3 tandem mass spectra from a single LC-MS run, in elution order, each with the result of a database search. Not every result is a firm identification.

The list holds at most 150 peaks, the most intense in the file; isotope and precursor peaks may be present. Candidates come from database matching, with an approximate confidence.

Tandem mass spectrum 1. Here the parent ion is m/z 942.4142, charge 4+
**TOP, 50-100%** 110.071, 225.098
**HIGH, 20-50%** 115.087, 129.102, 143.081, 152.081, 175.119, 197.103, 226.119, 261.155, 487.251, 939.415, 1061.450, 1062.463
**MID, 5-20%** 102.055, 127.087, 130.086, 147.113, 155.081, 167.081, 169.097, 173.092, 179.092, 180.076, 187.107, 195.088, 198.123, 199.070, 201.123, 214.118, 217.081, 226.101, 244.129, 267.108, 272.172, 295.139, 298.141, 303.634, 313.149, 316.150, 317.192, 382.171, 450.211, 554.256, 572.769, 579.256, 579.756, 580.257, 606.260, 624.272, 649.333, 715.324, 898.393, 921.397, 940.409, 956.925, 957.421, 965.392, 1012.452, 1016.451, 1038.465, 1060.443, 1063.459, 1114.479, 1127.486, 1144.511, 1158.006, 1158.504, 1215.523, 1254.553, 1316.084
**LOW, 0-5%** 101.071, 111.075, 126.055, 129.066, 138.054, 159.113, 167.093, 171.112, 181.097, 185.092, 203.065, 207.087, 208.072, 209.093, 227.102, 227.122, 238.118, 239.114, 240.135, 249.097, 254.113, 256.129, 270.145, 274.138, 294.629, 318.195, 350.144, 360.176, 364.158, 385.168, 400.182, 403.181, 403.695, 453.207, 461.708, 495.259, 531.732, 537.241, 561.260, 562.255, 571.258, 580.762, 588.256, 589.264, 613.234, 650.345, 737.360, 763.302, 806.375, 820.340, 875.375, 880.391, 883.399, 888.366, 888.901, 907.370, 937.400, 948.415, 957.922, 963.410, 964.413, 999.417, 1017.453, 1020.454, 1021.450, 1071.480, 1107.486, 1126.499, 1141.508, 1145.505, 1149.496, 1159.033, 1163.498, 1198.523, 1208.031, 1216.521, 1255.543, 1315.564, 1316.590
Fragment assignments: {"147.113": "y1", "261.155": "y2", "487.251": "y4", "244.129": "y4^2+", "1163.498": "y20^2+", "225.098": "b2", "450.211": "b4", "537.241": "b5", "624.272": "b6", "737.360": "b7", "939.415": "b9", "1254.553": "b12", "129.102": "y1-H2O", "130.086": "y1-NH3", "1016.451": "y9-H3PO4", "1144.511": "y10-H3PO4", "613.234": "y10-NH3^2+", "956.925": "y17-H3PO4^2+", "207.087": "b2-H2O", "606.260": "b6-H2O", "303.634": "b6-H2O^2+", "360.176": "b7-H2O^2+", "806.375": "b8-H2O", "403.695": "b8-H2O^2+", "921.397": "b9-H2O", "1021.450": "b10-NH3", "554.256": "b11-H2O^2+", "197.103": "a2", "159.113": "VS-CO internal", "167.081": "SP-H2O internal", "169.097": "VS-H2O internal", "185.092": "SP internal", "187.107": "VS internal", "198.123": "PQ-CO internal", "199.070": "SE-H2O internal", "201.123": "SL internal", "203.065": "SD internal", "209.093": "PE-H2O internal", "217.081": "SE internal", "226.119": "PQ internal", "227.102": "PE internal", "239.114": "HT internal", "249.097": "EH-H2O internal", "256.129": "VSS-H2O internal", "267.108": "EH internal", "274.138": "VSS internal", "295.139": "SPQ-H2O internal", "298.141": "LSD-H2O internal", "313.149": "SPQ internal", "316.150": "LSD internal", "400.182": "SPQS internal", "403.181": "SLSD internal", "453.207": "SVEH internal", "101.071": "imm Q", "102.055": "imm E", "110.071": "imm H", "111.075": "imm H 13C", "226.101": "b2 13C", "227.122": "PQ internal 13C", "957.421": "y17-H3PO4^2+ 13C", "957.922": "y17-H3PO4^2+ 13C2", "1017.453": "y9-H3PO4 13C", "1145.505": "y10-H3PO4 13C"}
Peptide call: HSPQSSLSDVSEVSSVEHTQESSVQGSC[+57.0215]RS[+79.9663]PENK via the M+1 peak [75%]; else HSPQSSLSDVSEVSSVEHTQESSVQGS[+79.9663]C[+57.0215]RSPENK via the M+1 peak [15%]
Source protein: Nuclear factor interleukin-3-regulated protein (NFIL3, Q16649)

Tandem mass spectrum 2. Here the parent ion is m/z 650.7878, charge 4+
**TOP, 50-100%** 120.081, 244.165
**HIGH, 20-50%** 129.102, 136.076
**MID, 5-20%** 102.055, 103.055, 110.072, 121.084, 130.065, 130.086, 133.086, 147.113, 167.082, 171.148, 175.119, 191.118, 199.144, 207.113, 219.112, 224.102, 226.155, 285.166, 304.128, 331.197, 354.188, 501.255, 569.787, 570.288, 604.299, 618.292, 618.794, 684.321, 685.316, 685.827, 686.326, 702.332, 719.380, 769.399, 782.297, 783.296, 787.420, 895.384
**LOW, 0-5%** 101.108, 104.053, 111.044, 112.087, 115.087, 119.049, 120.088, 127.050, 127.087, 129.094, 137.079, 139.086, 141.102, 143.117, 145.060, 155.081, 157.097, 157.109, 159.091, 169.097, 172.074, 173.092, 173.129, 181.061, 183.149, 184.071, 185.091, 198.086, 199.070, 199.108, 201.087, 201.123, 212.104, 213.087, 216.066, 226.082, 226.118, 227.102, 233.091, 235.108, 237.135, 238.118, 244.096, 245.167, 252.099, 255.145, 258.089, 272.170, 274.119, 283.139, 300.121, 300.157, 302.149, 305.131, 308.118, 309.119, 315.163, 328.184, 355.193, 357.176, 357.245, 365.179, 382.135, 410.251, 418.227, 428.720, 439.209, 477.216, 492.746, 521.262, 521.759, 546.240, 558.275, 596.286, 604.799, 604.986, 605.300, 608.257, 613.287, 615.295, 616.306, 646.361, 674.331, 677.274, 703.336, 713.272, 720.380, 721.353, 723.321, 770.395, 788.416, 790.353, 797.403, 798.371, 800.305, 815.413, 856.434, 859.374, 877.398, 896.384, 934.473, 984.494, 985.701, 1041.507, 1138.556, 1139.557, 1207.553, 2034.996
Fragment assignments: {"147.113": "y1", "244.165": "y2", "331.197": "y3", "418.227": "y4", "719.380": "y7", "856.434": "y8", "428.720": "y8^2+", "984.494": "y10", "492.746": "y10^2+", "1041.507": "y11", "521.262": "y11^2+", "1138.556": "y12", "569.787": "y12^2+", "285.166": "b2", "300.121": "b4^2+", "713.272": "b6", "800.305": "b7", "129.102": "y1-H2O", "130.086": "y1-NH3", "226.155": "y2-H2O", "157.097": "y3-H2O^2+", "604.299": "y13-H3PO4^2+", "685.827": "y14-H3PO4^2+", "721.353": "y15-H3PO4^2+", "354.188": "b3-H3PO4", "501.255": "b4-H3PO4", "558.275": "b5-H3PO4", "615.295": "b6-H3PO4", "702.332": "b7-H3PO4", "782.297": "b7-H2O", "815.413": "b8-H3PO4", "895.384": "b8-H2O", "127.050": "GS-H2O internal", "127.087": "PG-CO internal", "145.060": "GS internal", "155.081": "PG internal", "167.082": "SP-H2O internal", "173.129": "SL-CO internal", "185.091": "SP internal", "191.118": "FA-CO internal", "201.123": "SL internal", "207.113": "AY-CO internal", "212.104": "PGG internal", "219.112": "FA internal", "235.108": "AY internal", "283.139": "PGGA internal", "315.163": "GGSL internal", "439.209": "HGML internal", "477.216": "PGGAHG internal", "101.108": "imm K", "104.053": "imm M", "110.072": "imm H", "112.087": "imm R-NH3", "120.081": "imm F", "136.076": "imm Y", "121.084": "imm F 13C", "137.079": "imm Y 13C", "245.167": "y2 13C", "355.193": "b3-H3PO4 13C", "521.759": "y11^2+ 13C", "570.288": "y12^2+ 13C", "604.799": "y13-H3PO4^2+ 13C", "605.300": "y13-H3PO4^2+ 13C2", "686.326": "y14-H3PO4^2+ 13C", "703.336": "b7-H3PO4 13C", "720.380": "y7 13C", "783.296": "b7-H2O 13C", "896.384": "b8-H2O 13C", "1139.557": "y12 13C"}
Peptide call: RQS[+79.9663]FGGSLFAYS[+79.9663]PGGAHGMLSSPK via the M+1 peak [99%]
Elemental formula: C108H165N31O38P2S
Calculated monoisotopic mass: 2598.1128 Da
Bond coverage: 13 of 23
Source protein: AT-rich interactive domain-containing protein 3A (ARID3A, Q99856)
Stretches of unproven order: R1-Q2, S3-F4, L8-S12, G15-A16, G18-L20

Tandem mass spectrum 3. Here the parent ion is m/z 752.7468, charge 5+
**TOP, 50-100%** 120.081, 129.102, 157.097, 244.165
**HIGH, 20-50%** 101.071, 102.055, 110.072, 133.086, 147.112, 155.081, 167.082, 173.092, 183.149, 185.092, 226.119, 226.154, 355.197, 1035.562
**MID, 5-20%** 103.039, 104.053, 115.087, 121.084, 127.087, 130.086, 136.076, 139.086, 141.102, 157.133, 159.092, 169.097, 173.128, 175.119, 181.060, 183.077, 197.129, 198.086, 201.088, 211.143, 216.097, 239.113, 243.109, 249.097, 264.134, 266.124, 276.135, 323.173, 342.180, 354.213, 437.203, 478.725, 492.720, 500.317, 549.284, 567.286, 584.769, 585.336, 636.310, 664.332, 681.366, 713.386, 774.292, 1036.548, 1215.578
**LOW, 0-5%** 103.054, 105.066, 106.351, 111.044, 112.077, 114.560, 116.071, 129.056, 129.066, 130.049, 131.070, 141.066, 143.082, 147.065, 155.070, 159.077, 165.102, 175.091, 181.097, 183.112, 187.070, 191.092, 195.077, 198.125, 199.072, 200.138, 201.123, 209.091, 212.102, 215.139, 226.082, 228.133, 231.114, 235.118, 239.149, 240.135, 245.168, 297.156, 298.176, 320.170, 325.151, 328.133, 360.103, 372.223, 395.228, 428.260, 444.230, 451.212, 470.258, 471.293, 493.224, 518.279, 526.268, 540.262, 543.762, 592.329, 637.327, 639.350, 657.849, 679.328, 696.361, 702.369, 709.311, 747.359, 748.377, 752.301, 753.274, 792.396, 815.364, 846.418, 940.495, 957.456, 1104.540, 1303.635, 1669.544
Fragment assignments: {"147.112": "y1", "244.165": "y2", "372.223": "y3", "471.293": "y4", "585.336": "y5", "713.386": "y6", "1035.562": "y9", "518.279": "y9^2+", "201.088": "b2", "129.102": "y1-H2O", "130.086": "y1-NH3", "226.154": "y2-H2O", "354.213": "y3-H2O", "355.197": "y3-NH3", "696.361": "y6-NH3", "183.077": "b2-H2O", "102.055": "a1", "173.092": "a2", "323.173": "PPQ internal", "567.286": "PQQNV internal", "592.329": "PLMIH internal", "101.071": "imm Q", "104.053": "imm M", "110.072": "imm H", "120.081": "imm F", "121.084": "imm F 13C", "245.168": "y2 13C"}
Peptide call: EAPS[+79.9663]PLMIHS[+79.9663]PQMSQFQSLTHQSPPQQNVQPK via the M+2 peak [30%]; else EAPS[+79.9663]PLMIHSPQMSQFQSLTHQS[+79.9663]PPQQNVQPK via the M+2 peak [15%]; else EAPS[+79.9663]PLMIHSPQMS[+79.9663]QFQSLTHQSPPQQNVQPK via the M+2 peak [10%]; else EAPSPLMIHS[+79.9663]PQMSQFQSLTHQS[+79.9663]PPQQNVQPK via the M+2 peak [5%]

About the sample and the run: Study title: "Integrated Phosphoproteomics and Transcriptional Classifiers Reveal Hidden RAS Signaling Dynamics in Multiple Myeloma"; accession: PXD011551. Species: Homo sapiens. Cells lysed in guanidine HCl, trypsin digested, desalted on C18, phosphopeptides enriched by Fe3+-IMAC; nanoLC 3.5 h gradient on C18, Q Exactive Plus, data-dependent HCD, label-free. Experimental condition: health: multiple myeloma; strain: MM.1S; extract: phosphopeptide enrichment (Fe3+-IMAC). Digestion protease: trypsin. Setup: Q Exactive Plus, HCD.